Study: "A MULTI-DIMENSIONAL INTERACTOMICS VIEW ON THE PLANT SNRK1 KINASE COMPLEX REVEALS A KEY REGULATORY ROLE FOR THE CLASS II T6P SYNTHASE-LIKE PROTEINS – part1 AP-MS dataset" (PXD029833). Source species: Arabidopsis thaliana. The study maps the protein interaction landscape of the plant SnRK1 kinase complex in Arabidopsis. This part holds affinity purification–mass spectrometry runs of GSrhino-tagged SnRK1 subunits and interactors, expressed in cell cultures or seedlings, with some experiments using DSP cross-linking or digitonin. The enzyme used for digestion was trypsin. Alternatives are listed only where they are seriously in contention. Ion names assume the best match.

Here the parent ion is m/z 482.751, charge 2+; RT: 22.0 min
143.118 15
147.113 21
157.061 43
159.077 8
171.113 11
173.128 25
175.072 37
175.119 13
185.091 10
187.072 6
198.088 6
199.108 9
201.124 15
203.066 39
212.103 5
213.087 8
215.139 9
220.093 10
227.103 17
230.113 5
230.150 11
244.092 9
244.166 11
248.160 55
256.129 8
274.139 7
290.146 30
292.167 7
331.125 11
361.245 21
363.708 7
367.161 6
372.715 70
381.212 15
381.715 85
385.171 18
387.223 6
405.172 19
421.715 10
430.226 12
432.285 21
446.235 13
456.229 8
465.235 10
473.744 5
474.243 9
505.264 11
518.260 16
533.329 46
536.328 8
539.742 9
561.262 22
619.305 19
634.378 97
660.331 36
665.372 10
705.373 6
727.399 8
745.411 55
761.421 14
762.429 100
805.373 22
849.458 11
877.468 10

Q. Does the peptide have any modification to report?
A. No, nothing to report.

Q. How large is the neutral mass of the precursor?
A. Subtract 1.00728 from the m/z and multiply the result by 2: 963.487 Da.

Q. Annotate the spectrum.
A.
147.113 → y1
248.160 → y2
361.245 → y3
432.285 → y4
533.329 → y5
634.378 → y6
762.429 → y7
877.468 → y8
203.066 → b2
331.125 → b3
230.150 → y2-H2O
745.411 → y7-NH3
372.715 → y7-H2O²⁺
430.226 → y8-H2O²⁺
175.072 → a2
473.744 → prec-H2O²⁺
212.103 → int QT-H2O
215.139 → int IT
230.113 → int QT
244.092 → int DQ
256.129 → int TTA-H2O
274.139 → int TTA
387.223 → int TTAI

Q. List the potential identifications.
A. SDQTTAITK
Estimated confidence: 0.99